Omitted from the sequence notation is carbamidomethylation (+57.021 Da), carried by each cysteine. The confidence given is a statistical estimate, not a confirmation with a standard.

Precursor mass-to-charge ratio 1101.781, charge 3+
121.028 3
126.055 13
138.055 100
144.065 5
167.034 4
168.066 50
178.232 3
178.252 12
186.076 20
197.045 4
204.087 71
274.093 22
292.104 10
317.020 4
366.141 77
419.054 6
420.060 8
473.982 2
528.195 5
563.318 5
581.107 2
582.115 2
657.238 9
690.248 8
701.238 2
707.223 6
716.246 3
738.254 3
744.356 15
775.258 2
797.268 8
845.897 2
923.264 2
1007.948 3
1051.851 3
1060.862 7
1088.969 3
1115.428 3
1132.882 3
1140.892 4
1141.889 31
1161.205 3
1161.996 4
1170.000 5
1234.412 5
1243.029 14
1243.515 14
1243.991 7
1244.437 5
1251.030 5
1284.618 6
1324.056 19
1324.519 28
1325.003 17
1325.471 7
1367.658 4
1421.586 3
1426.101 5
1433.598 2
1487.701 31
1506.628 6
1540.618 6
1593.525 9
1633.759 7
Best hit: unassigned
Measured neutral mass: 3302.321 Da

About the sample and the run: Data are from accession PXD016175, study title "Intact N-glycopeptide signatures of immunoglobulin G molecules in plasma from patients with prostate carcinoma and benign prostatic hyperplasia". Derived from Homo sapiens. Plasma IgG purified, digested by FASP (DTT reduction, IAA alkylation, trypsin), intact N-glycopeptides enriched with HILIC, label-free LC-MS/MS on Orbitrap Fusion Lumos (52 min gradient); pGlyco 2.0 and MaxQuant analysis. Experimental condition: material: blood plasma, purified IgG; clinical group: benign prostatic hyperplasia; extract: HILIC N-glycopeptide enrichment. Cleavage enzyme: trypsin. Tandem mass spectra were obtained on Orbitrap Fusion Lumos by means of HCD fragmentation.